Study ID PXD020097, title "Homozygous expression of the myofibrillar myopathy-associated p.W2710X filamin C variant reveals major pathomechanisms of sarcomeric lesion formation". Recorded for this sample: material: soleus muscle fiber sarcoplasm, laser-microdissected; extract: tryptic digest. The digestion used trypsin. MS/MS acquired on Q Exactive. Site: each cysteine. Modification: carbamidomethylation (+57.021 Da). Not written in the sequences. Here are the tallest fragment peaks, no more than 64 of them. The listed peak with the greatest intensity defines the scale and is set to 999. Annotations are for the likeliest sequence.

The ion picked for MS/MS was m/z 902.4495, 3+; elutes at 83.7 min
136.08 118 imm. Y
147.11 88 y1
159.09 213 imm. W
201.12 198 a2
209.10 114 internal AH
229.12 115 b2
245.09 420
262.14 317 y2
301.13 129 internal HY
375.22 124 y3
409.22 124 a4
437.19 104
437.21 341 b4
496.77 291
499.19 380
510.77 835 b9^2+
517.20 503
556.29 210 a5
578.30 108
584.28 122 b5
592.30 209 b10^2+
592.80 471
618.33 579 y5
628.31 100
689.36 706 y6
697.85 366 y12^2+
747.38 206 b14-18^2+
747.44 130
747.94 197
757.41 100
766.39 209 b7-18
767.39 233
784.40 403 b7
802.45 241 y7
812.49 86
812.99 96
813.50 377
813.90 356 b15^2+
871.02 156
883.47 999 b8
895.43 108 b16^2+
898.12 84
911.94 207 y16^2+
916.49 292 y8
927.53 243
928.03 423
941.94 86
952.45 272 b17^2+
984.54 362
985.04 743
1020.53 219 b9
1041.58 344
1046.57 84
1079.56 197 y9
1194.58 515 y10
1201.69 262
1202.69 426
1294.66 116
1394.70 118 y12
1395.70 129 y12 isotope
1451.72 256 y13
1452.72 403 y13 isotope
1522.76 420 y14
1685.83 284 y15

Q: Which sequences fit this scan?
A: VEAHFSLVHYAGTVDYNIAGWLDK
Chance of being right: 99%

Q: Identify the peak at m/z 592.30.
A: The peak at m/z 592.30 comes from b10^2+, that is, the first 10 residues (VEAHFSLVHY), charge 2+.

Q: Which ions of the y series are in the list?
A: y1, y2, y3, y5, y6, y7, y8, y9, y10, y12, y13, y14, y15 and y16.

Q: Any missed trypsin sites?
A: There are none.